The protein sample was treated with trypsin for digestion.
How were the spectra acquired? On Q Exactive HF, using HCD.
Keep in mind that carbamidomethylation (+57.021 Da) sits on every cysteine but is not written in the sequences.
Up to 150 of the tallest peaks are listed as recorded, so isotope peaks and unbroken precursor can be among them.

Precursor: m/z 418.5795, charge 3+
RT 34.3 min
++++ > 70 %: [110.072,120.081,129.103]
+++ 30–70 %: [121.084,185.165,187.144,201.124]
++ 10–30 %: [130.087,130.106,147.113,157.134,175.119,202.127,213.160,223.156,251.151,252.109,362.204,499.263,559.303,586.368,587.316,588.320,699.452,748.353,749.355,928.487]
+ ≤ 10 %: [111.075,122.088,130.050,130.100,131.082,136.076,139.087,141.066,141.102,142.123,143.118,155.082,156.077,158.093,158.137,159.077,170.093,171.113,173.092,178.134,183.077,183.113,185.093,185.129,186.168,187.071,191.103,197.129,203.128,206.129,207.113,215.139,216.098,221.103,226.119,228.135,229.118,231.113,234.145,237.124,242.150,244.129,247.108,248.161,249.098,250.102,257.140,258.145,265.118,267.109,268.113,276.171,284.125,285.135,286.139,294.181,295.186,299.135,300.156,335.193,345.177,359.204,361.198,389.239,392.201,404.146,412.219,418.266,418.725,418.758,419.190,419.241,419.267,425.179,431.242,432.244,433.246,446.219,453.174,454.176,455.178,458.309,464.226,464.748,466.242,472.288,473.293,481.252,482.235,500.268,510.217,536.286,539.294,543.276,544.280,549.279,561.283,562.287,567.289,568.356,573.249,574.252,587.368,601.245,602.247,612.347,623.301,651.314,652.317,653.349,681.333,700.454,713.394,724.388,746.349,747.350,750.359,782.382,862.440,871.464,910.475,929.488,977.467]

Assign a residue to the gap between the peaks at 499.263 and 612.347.
The gap amounts to 113.084; the matching residue is leucine or isoleucine (L/I) at residue mass 113.084.

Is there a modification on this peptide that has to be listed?
No, nothing to report.

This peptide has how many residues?
Its length is 12 residues.

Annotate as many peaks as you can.
147.11 → y1 +K
248.16 → y2 +T
362.20 → y3 +N
499.26 → y4 +H
612.35 → y5 +I
713.39 → y6 +T
871.46 → y8 +GT
928.49 → y9 +G
464.75 → y9^2
213.16 → b2 +IV
129.10 → y1-H2O
130.09 → y1-NH3
345.18 → y3-NH3
173.09 → y3-NH3^2
481.25 → y4-H2O
482.24 → y4-NH3
910.48 → y9-H2O
185.17 → a2
216.10 → int. GGT
228.14 → int. LGG
466.24 → int. TIHN
110.07 → imm. H
111.08 → imm. H 13C
186.17 → a2 13C
500.27 → y4 13C
929.49 → y9 13C

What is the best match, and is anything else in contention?
  IVLGGTTIHNTK: near certain, 99%

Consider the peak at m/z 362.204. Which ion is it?
m/z 362.204 is y3: the last 3 residues (NTK), charge 1+.

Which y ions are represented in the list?
y1, y2, y3, y4, y5, y6, y8 and y9.

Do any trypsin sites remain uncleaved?
Zero.

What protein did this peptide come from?
Vacuolar protein sorting-associated protein 45 (Vps45, P97390), residues 530 to 541.